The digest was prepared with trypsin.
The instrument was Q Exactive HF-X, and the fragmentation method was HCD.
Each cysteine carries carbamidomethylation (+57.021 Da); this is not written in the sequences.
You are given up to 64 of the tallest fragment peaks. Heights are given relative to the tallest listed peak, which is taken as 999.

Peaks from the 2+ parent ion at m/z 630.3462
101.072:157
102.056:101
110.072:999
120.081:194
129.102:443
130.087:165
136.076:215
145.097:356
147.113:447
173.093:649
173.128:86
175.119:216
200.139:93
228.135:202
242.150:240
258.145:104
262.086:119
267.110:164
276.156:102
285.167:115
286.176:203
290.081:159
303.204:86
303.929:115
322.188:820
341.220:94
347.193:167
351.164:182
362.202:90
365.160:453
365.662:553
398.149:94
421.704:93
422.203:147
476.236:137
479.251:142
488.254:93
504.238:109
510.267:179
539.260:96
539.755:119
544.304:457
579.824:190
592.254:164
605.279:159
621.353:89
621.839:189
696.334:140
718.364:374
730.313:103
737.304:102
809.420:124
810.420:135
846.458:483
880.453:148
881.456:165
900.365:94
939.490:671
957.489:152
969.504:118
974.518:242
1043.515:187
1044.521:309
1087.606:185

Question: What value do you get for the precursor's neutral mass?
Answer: Evaluating 2 × (m/z − 1.00728) gives 1258.678 Da.

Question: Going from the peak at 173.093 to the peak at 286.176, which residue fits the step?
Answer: Gap of 113.083 observed, consistent with residue mass 113.084 for leucine or isoleucine (L/I).

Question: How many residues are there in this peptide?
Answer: Residue count: 11.

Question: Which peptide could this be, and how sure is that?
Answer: TALQKLEEAEK, probability 0.99

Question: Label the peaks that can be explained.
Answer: b2 at 173.09 | y7 at 846.46 | y9++ at 544.30 | y1 at 147.11 | y1-H2O at 129.10 | y6 at 718.36 | a2 at 145.10 | y8 at 974.52 | b3 at 286.18 | y10++ at 579.82 | precursor-NH3++ at 621.84 | y9 at 1087.61 | y3 at 347.19 | y1-NH3 at 130.09 | y5 at 605.28 | Imm-Q at 101.07 | y8-NH3 at 957.49 | y8-NH3++ at 479.25 | y4 at 476.24 | y2-H2O at 258.15 | y2 at 276.16 | Imm-E at 102.06

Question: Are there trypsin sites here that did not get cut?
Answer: 1 missed: after K5.

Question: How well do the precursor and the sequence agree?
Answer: The calculated m/z comes out at 630.3457, for an error of +0.8 ppm.

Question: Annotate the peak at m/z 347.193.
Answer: m/z 347.193: y3, the last 3 residues (AEK), charge 1+.

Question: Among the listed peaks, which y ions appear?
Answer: y1, y2, y3, y4, y5, y6, y7, y8, y9 and y10.